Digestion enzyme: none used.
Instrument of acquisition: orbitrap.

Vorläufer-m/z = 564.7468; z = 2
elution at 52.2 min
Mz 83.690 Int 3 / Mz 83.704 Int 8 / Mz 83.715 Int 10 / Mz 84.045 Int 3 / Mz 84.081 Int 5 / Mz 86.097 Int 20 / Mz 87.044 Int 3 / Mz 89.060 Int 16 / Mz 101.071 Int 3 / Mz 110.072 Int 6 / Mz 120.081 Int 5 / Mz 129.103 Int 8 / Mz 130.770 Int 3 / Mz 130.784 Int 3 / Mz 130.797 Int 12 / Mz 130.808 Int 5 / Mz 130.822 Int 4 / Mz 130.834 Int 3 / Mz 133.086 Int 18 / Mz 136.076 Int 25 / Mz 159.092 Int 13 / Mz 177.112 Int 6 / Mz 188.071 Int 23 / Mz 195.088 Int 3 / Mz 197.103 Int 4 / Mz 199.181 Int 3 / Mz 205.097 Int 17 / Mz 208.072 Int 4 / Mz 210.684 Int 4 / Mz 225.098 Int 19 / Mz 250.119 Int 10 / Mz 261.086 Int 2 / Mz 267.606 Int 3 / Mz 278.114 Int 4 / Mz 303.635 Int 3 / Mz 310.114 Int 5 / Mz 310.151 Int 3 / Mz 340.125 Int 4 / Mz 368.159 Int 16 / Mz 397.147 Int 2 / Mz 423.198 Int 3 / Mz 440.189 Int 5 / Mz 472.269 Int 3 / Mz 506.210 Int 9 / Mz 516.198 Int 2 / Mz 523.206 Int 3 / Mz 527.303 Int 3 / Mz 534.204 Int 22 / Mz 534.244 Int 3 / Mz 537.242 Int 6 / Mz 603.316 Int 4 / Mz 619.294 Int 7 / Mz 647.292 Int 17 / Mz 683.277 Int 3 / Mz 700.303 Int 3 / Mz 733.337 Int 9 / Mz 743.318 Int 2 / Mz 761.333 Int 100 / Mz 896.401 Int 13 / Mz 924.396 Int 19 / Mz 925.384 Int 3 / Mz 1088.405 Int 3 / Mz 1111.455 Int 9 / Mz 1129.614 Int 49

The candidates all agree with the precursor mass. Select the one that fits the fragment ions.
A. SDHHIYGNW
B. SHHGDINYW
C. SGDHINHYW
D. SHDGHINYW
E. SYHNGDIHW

Best fit: D
Count the b and y ions that match: 3 for A, 8 for B, 5 for C, 10 for D and 2 for E.

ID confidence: 0.99
Annotated peaks: imm L/I 86.10, imm H 110.07, imm Y 136.08, imm W 159.09, internal-GH 195.09, a2 197.10, y1 205.10, b2 225.10, internal-NY-CO 250.12, b5(2+) 267.61, internal-NY 278.11, internal-HDG 310.11, b3 340.13, y2 368.16, b4 397.15, internal-DGHI 423.20, a5 506.21, b5-H2O 516.20, b5 534.20, a6 619.29, b6 647.29, a7 733.34, b7-H2O 743.32, b7 761.33, a8 896.40, b8 924.40